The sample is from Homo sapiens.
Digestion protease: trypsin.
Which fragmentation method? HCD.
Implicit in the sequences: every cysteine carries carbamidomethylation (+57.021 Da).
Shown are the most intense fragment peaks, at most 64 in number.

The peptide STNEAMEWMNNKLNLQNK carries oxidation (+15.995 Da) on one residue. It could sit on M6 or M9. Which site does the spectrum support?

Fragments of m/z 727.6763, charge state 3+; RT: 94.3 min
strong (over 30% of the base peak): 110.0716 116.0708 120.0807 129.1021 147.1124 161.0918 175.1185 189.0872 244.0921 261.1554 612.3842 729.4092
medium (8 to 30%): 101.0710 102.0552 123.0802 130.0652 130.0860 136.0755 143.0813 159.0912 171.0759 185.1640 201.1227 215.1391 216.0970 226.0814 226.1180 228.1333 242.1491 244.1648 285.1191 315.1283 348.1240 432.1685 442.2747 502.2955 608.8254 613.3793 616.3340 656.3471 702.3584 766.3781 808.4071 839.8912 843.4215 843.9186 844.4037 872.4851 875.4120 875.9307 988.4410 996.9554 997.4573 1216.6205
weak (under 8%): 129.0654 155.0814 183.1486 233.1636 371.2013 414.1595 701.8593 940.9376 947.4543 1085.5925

What is seen for y10(2+) at 608.8254, y12(2+) at 766.3781 and y10 at 1216.6205 fits M6 and does not fit M9. Result: site M6, STNEAM[Oxidation]EWMNNKLNLQNK.

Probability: 99%
Identified fragments: Imm-Q at 101.0710; Imm-E at 102.0552; y1-18 at 129.1021; y1-17 at 130.0860; y1 at 147.1124; Imm-W at 159.0912; a2 at 161.0918; b2-18 at 171.0759; b2 at 189.0872; y2 at 261.1554; b3-18 at 285.1191; int NEA at 315.1283; y3-18 at 371.2013; b4-18 at 414.1595; b4 at 432.1685; y4 at 502.2955; y10(2+) at 608.8254; y5 at 616.3340; y11(2+) at 701.8593; y6 at 729.4092; y12(2+) at 766.3781; y13(2+) at 839.8912; y14-64(2+) at 843.4215; y14-64(2+) M+1 at 843.9186; y14(2+) at 875.4120; y16-17(2+) at 988.4410; y16(2+) at 996.9554; y16(2+) M+1 at 997.4573; y9 at 1085.5925; y10 at 1216.6205